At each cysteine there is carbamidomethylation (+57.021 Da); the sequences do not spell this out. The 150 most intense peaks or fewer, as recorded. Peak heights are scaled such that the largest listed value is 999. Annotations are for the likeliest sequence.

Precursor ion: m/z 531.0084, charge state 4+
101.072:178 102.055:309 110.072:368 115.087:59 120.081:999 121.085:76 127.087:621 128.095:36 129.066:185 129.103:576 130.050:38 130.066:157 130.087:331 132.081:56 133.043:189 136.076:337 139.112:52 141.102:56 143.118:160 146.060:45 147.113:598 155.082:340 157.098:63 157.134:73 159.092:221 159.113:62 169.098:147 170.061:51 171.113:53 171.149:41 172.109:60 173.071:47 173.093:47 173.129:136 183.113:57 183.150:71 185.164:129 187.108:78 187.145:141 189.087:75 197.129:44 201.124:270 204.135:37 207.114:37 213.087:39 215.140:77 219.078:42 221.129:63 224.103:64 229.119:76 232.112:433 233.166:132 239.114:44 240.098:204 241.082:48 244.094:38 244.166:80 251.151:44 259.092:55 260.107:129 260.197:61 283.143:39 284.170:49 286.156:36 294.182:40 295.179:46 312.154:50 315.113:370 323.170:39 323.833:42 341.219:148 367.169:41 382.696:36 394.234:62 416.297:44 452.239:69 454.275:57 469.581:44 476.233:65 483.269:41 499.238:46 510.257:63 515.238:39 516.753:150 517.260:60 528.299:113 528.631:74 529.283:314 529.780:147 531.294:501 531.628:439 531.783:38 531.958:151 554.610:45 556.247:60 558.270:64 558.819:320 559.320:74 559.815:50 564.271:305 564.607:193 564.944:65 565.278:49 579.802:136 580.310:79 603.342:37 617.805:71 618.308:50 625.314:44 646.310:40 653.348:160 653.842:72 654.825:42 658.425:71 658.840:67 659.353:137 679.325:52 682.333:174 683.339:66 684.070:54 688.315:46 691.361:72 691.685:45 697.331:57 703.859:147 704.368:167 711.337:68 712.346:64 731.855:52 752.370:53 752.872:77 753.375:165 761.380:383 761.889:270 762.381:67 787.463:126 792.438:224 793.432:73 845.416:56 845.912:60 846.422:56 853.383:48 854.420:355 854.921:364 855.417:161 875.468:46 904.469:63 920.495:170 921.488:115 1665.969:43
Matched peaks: 147.113 y1, 294.182 y2, 197.129 y3 2+, 792.438 y7, 920.495 y8, 529.283 y9 2+, 579.802 y10 2+, 653.348 y11 2+, 703.859 y12 2+, 469.581 y12 3+, 761.380 y13 2+, 854.420 y14 2+, 516.753 y17 4+, 155.082 b2, 315.113 b3, 129.103 y1-H2O, 130.087 y1-NH3, 452.239 y8-NH3 2+, 752.370 y13-H2O 2+, 752.872 y13-NH3 2+, 845.416 y14-H2O 2+, 127.087 a2, 232.112 int(CV-CO), 239.114 int(TH), 244.094 int(GGE), 260.107 int(CV), 286.156 int(VW), 101.072 Imm-Q, 102.055 Imm-E, 110.072 Imm-H, 120.081 Imm-F, 133.043 Imm-C(cam), 159.092 Imm-W, 121.085 Imm-F 13C, 529.780 y9 2+ 13C, 580.310 y10 2+ 13C, 704.368 y12 2+ 13C, 761.889 y13 2+ 13C, 845.912 y14-H2O 2+ 13C, 854.921 y14 2+ 13C, 855.417 y14 2+ 13C2
Peptide call: GPCVWDTFTHQGGERVFK 0.90
Mods: only the fixed ones
Formula: C95H137N27O27S
Precursor error: +6.9 ppm
Bond coverage: 14 of 17
Precursor neutral mass: 2120.004 Da
Residues whose order the peaks leave open: G12-R15

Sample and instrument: Sample organism: Homo sapiens. Conditions of this sample: method: Q Exactive, LC-MS/MS. The protease here was trypsin. The data were collected using HCD fragmentation.